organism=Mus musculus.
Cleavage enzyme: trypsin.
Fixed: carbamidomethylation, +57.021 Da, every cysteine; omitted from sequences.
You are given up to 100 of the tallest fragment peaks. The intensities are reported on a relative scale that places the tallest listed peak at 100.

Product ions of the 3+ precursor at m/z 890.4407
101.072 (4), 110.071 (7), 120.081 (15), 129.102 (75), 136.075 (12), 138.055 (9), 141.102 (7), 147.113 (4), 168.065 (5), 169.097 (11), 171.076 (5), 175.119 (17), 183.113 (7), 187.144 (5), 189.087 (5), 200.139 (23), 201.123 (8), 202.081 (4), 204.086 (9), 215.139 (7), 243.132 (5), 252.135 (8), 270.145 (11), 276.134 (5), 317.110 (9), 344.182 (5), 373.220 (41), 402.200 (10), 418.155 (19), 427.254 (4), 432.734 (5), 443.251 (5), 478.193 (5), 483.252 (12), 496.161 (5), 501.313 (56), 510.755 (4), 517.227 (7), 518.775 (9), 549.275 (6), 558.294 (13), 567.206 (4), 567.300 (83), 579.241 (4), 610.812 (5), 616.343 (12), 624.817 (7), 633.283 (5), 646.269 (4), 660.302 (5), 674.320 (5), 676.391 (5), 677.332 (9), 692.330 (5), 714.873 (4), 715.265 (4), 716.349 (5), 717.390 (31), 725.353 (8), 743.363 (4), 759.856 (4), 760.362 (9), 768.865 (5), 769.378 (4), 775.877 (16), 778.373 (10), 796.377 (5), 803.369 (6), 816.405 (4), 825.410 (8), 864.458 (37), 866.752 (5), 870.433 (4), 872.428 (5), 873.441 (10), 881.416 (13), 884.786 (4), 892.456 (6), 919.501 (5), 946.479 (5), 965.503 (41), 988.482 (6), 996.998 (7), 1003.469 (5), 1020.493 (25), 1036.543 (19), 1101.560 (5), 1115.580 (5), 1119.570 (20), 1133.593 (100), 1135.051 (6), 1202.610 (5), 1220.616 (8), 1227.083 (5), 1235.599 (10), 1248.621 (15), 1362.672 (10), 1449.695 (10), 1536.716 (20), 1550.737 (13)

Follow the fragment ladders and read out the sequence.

The neutral mass of the precursor (m/z 890.4407, 3+) is 2668.300 Da.

From the C-terminus, the y series, with water plus one proton (19.018) as its origin:
y1 175.119: +156.101 = R
y3 373.220: +198.101 = a gap consistent with P + T
y4 501.313: +128.093 = K
y5 616.343: +115.030 = D
y6 717.390: +101.047 = T
y7 864.458: +147.068 = F
y8 965.503: +101.045 = T
y9 1036.543: +71.040 = A
y10 1133.593: +97.050 = P
y11 1248.621: +115.028 = D
y12 1362.672: +114.051 = N
y13 1449.695: +87.023 = S
y14 1550.737: +101.042 = T
Going from the last y ion to the whole peptide (MH+): 1118.57 = residues not identified by this step

Here is the b series, read from the N-terminus and starting from a proton (1.007):
b2 200.139: +199.132 = a gap consistent with A + K
b4 402.200: +202.061 = a gap consistent with A + M, or D + S
b5 549.275: +147.075 = F
b6 677.332: +128.057 = Q
b7 778.373: +101.041 = T
b9 1020.493: +242.120 = a gap consistent with E + L/I, or K + N, or N + Q
b10 1119.570: +99.077 = V
b11 1220.616: +101.046 = T
b? 1536.716: +316.100 = residues not identified by this step

Putting the steps together: [199.132 Da][202.061 Da]FQT[242.120 Da]VTSNDPATFTDK[198.101 Da]R. This is not a full sequence.

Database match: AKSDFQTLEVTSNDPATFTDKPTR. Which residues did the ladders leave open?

199.132 Da is AK, whose residues add up to 199.132.
202.061 Da is SD, whose residues add up to 202.059.
242.120 Da is LE, whose residues add up to 242.127.
198.101 Da is PT, whose residues add up to 198.100.
The peptide's calculated mass is 2668.298 Da.

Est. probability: 0.98
Peaks accounted for:
101.072 → imm(Q)
120.081 → imm(F)
141.102 → PA-CO internal
169.097 → PA internal
171.076 → TS-H2O internal
175.119 → y1
183.113 → b2-NH3
187.144 → TL-CO internal
189.087 → TS internal
200.139 → b2
201.123 → VT internal
202.081 → SN internal
215.139 → TL internal
243.132 → LE internal
270.145 → b3-NH3
276.134 → FQ internal
317.110 → SND internal
344.182 → TLE internal
373.220 → y3
402.200 → b4
418.155 → TSND internal
432.734 → y7^2
443.251 → TLEV internal
478.193 → SDFQ internal
483.252 → y8^2
501.313 → y4
510.755 → b9^2
518.775 → y9^2
549.275 → b5
558.294 → y10-H2O^2
567.300 → y10^2
610.812 → b11^2
616.343 → y5
624.817 → y11^2
660.302 → b6-NH3
677.332 → b6
716.349 → y13-H2O^2
717.390 → y6
725.353 → y13^2
759.856 → b14-H2O^2
760.362 → b7-H2O
768.865 → b14^2
775.877 → y14^2
778.373 → b7
816.405 → y15-H2O^2
825.410 → y15^2
864.458 → y7
873.441 → b8-H2O
881.416 → y16-NH3^2
946.479 → y17^2
965.503 → y8
988.482 → y18-NH3^2
996.998 → y18^2
1003.469 → b9-NH3
1020.493 → b9
1036.543 → y9
1101.560 → b10-H2O
1115.580 → y10-H2O
1119.570 → b10
1133.593 → y10
1202.610 → b11-H2O
1220.616 → b11
1227.083 → y22-NH3^2
1235.599 → y22^2
1248.621 → y11
1362.672 → y12
1449.695 → y13
1536.716 → b14
1550.737 → y14